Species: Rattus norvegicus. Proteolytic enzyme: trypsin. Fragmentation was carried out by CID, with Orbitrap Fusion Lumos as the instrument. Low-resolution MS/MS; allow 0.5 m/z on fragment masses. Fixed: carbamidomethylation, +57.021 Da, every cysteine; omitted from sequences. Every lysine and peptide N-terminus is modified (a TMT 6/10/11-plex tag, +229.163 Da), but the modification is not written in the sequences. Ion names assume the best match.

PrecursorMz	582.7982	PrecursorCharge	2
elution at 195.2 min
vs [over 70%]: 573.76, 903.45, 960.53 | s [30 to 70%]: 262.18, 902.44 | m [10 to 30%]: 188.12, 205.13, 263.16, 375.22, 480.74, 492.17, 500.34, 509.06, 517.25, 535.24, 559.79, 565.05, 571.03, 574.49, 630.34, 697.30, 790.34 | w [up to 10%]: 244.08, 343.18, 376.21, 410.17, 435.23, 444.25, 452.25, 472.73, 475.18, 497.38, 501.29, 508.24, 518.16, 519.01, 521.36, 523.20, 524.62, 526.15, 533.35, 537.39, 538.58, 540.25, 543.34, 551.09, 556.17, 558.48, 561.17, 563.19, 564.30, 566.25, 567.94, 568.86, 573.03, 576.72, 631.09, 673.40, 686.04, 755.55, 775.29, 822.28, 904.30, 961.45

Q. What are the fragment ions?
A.
| m/z | ion |
|---|---|
| 188.12 | y1-NH3 |
| 205.13 | y1 |
| 244.08 | y2-H2O |
| 262.18 | y2 |
| 343.18 | b1 |
| 375.22 | y3 |
| 444.25 | b2 |
| 501.29 | b3 |
| 517.25 | y4-H2O |
| 535.24 | y4 |
| 573.76 | precursor-H2O++ |
| 630.34 | b4 |
| 790.34 | b5 |
| 822.28 | y7 |
| 903.45 | b6 |
| 904.30 | b6 iso1 |
| 960.53 | b7 |
| 961.45 | b7 iso1 |

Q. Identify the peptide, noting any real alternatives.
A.
- LTGECLGW	high, 99%

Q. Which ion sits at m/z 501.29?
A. Ion: b3. m/z: 501.29. Corresponds to the first 3 residues (LTG), charge 1+.

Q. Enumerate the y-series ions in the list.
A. y1, y2, y3, y4 and y7.